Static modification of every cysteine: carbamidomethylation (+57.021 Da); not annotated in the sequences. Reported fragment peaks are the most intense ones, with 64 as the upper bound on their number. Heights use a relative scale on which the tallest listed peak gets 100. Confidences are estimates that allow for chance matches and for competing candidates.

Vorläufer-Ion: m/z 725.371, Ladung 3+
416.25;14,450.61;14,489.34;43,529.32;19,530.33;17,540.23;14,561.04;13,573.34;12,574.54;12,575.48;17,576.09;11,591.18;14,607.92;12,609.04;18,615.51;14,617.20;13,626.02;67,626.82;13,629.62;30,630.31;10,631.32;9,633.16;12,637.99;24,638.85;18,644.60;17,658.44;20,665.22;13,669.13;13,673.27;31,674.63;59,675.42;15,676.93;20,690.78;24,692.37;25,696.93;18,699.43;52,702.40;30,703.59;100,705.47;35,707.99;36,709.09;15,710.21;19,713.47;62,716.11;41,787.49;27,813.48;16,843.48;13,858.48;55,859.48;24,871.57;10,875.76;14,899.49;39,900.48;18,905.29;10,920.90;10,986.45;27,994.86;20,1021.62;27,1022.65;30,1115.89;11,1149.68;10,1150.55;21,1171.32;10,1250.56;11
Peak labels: 489.34 (y(4)), 673.27 (y(6)), 899.49 (y(8)), 986.45 (y(9)), 703.59 (b(7)), 843.48 (b(17)++), 813.48 (b(8)-H2O or y(16)-H2O++), 900.48 (y(8) M+1)
Shortlist:
* QTLSTTAQASAQSPEAIGEQR - 0.90
Mods: none | Formula: C88H148N28O36 | Theoretical neutral mass: 2173.0611 Da | Intensity explained: 19% | Bonds covered: 5 of 20 | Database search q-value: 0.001 | Neutral mass: 2173.091 Da

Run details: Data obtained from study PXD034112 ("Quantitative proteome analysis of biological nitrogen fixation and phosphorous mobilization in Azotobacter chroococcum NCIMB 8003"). Conditions of this sample: organism: Azotobacter chroococcum; strain: NCIMB 8003; material: cells. Cleaved with trypsin. Data were collected with CID fragmentation on Orbitrap Fusion. Low-resolution MS/MS; allow 0.5 m/z on fragment masses.